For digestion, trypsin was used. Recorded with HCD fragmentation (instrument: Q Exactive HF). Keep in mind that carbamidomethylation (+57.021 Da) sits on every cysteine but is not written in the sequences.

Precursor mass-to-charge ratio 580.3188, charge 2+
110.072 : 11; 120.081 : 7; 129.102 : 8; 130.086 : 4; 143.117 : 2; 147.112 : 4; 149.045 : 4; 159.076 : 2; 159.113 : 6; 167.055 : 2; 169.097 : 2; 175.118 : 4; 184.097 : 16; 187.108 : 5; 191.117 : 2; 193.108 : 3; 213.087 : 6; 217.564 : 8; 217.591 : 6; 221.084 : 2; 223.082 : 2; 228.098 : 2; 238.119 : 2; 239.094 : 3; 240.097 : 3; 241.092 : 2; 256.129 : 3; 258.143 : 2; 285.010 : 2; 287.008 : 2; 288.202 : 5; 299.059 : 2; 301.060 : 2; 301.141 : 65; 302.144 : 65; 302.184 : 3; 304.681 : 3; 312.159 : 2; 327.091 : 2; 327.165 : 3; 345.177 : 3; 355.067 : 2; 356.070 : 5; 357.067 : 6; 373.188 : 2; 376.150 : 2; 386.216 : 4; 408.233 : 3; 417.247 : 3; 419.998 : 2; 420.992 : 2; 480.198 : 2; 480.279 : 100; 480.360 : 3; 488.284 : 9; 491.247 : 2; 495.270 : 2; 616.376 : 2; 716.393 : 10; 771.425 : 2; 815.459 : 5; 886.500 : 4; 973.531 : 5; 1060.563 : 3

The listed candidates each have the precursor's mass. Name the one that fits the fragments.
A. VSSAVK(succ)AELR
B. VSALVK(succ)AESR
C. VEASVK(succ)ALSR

A
Count of matched b and y ions: 12 for A, 5 for B and 2 for C.

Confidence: firm, 99%
Assignments: y1 at 175.118, y2 at 288.202, y3 at 417.247, y4 at 488.284, y5 at 716.393, y6 at 815.459, y6²⁺ at 408.233, y7 at 886.500, y8 at 973.531, y9 at 1060.563, b2 at 187.108, b4 at 345.177, b2-H2O at 169.097, b3-H2O at 256.129, b4-H2O at 327.165, a2 at 159.113